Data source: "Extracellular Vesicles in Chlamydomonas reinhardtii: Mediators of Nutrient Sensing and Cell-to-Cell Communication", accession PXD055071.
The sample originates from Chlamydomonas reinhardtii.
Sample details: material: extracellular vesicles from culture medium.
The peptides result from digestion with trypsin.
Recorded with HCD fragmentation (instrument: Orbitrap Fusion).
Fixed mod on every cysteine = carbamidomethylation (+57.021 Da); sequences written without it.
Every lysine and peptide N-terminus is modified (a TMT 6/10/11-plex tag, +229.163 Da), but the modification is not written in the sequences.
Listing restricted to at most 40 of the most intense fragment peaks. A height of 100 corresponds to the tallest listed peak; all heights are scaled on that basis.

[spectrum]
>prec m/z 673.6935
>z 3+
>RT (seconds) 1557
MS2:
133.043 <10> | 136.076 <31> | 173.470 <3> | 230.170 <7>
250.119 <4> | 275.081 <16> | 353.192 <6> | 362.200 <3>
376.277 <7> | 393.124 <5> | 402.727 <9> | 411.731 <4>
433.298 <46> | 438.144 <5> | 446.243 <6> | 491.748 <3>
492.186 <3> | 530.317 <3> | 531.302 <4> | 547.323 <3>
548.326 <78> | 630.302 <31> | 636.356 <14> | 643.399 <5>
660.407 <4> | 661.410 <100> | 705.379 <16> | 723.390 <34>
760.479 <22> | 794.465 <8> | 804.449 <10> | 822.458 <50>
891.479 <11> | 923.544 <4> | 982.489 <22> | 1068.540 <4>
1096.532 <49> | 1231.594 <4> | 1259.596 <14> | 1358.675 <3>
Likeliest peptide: VGSYSVCNYVLN(deam)GK [0.99]
PTMs: deamidation on N12
Elemental formula: C84[13C]8H145N19[15N]2O27S
Calculated monoisotopic mass: 2018.0549 Da
Precursor mass error: +1.9 ppm
Intensity explained: 85%
Backbone bonds with an ion: 10 of 13
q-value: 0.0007
Order not shown by the fragments: V1-Y4
Identified fragments: 376.277 = y1+ | 433.298 = y2+ | 548.326 = y3+ | 661.410 = y4+ | 760.479 = y5+ | 923.544 = y6+ | 636.356 = b4+ | 723.390 = b5+ | 822.458 = b6+ | 982.489 = b7+ | 1096.532 = b8+ | 1259.596 = b9+ | 1358.675 = b10+ | 530.317 = y3-H2O+ | 531.302 = y3-NH3+ | 643.399 = y4-H2O+ | 705.379 = b5-H2O+ | 804.449 = b6-H2O+ | 794.465 = a6+ | 1068.540 = a8+ | 1231.594 = a9+ | 275.081 = int CN | 438.144 = int CNY | 133.043 = imm C(cam) | 136.076 = imm Y | 230.170 = tag ion